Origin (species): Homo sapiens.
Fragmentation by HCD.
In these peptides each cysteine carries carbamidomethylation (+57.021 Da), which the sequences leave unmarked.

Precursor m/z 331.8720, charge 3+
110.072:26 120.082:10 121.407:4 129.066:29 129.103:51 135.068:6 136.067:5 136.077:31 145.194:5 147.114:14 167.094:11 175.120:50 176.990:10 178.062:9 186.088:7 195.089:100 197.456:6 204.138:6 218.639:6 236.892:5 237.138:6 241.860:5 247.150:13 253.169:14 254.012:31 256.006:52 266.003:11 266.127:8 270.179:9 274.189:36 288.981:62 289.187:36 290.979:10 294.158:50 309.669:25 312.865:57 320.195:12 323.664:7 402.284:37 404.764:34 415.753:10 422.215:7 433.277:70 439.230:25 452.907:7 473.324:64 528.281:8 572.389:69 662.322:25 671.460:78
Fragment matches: 175.120 y1, 274.189 y2, 402.284 y3, 473.324 y4, 572.389 y5, 671.460 y6, 404.764 y7^2, 270.179 y7^3, 433.277 y8^2, 289.187 y8^3, 312.865 y9^3, 129.066 b2, 186.088 b3, 422.215 b5, 167.094 int. GH-CO, 195.089 int. GH, 266.127 int. AGH, 294.158 int. GHV, 110.072 imm(H)
Proposed peptide: GAGHVVAKVR
Confidence: confident
Alternative assignments: none found
Chemical formula: C43H76N16O11
Error: +6.3 ppm
Residues whose order the peaks leave open: none